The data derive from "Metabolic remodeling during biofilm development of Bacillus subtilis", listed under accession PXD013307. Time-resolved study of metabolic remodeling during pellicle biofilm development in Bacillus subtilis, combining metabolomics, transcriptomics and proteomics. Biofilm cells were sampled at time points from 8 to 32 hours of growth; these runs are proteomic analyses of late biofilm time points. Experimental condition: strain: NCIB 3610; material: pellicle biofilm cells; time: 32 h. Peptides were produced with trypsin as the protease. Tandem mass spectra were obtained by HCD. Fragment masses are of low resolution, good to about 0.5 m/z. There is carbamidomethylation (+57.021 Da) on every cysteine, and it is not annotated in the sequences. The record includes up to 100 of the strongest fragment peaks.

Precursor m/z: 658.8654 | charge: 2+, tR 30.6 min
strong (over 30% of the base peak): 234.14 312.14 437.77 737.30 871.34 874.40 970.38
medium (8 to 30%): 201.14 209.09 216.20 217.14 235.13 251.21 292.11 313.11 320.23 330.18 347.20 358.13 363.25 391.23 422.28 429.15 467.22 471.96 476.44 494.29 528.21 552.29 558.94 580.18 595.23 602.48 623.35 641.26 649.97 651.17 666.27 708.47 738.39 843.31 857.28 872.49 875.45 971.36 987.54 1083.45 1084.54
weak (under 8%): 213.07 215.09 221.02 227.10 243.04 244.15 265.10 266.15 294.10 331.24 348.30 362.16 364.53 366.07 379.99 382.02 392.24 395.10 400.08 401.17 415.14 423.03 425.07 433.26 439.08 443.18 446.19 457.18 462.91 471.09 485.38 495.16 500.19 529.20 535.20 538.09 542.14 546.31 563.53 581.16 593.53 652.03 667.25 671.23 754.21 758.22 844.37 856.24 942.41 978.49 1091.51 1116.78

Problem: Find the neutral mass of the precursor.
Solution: It comes to 1315.716 Da, via (m/z − 1.00728) × 2.

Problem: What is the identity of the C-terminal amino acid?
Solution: That is lysine (K).

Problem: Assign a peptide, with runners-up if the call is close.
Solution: LSELHAGYVISK, 99%

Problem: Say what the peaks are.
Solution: 201.14 is b2+ | 234.14 is y2+ | 312.14 is b3-H2O+ | 330.18 is b3+ | 347.20 is y3+ | 415.14 is a4+ | 425.07 is b4-H2O+ | 429.15 is y4-NH3+ | 437.77 is y8++ | 443.18 is b4+ | 446.19 is y4+ | 494.29 is y9++ | 552.29 is a5+ | 558.94 is y10++ | 580.18 is b5+ | 581.16 is b5+ isotope | 602.48 is y11++ | 649.97 is precursor-H2O++ | 651.17 is b6+ | 652.03 is b6+ isotope | 666.27 is y6+ | 667.25 is y6+ isotope | 737.30 is y7+ | 738.39 is y7+ isotope | 871.34 is b8+ | 872.49 is b8+ isotope | 874.40 is y8+ | 875.45 is y8+ isotope | 942.41 is a9+ | 970.38 is b9+ | 971.36 is b9+ isotope | 987.54 is y9+ | 1083.45 is b10+ | 1084.54 is b10+ isotope

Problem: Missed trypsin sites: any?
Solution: There are none.

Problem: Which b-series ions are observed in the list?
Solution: b2, b3, b4, b5, b6, b8, b9 and b10.